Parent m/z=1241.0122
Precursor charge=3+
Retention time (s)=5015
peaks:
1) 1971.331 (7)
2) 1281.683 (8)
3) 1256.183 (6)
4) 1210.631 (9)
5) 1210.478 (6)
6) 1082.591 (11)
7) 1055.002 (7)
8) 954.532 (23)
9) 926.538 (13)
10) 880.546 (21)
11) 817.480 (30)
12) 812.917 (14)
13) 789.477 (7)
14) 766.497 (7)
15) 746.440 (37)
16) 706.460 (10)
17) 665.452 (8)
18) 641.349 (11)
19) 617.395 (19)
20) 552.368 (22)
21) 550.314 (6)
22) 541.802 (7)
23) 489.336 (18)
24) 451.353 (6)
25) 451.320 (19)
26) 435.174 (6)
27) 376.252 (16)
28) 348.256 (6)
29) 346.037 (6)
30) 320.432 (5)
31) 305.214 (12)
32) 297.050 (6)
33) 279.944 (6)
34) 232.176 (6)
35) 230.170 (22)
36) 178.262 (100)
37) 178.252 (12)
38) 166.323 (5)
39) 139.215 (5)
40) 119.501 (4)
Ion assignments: cleaved tag at 305.214, a1 at 348.256, b1 at 376.252, y1 at 451.320, b2 at 489.336, b7(2+) at 541.802, y2 at 552.368, b3 at 617.395, b9(2+) at 641.349, y3 at 665.452, y7(2+) at 706.460, b4 at 746.440, y4 at 766.497, a5 at 789.477, b12(2+) at 812.917, b5 at 817.480, y5 at 880.546, a6 at 926.538, b6 at 954.532, b7 at 1082.591, y17(2+) at 1256.183, b9 at 1281.683
Candidates:
1) [+304.2071]-ALQEAHQQALDDLQAEEDK[+304.2071]VNTLTK[+304.2071], 99%
Mods: a TMTpro tag on the N-terminus, a TMTpro tag on K19 and a TMTpro tag on K25 | Monoisotopic mass: 3720.0152 Da | Matched intensity: 59% | Cleavages seen: 16 of 24 | Measured neutral mass: 3720.015 Da | Order not shown by the fragments: L10-D12, L13-D18, K19-V20

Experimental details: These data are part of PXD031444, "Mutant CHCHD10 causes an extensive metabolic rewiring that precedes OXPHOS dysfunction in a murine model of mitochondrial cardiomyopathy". The specimen is from Mus musculus. Sample details: material: heart. Peptides were produced with trypsin as the protease. Fragment spectra were generated by HCD and measured on Orbitrap Fusion Lumos.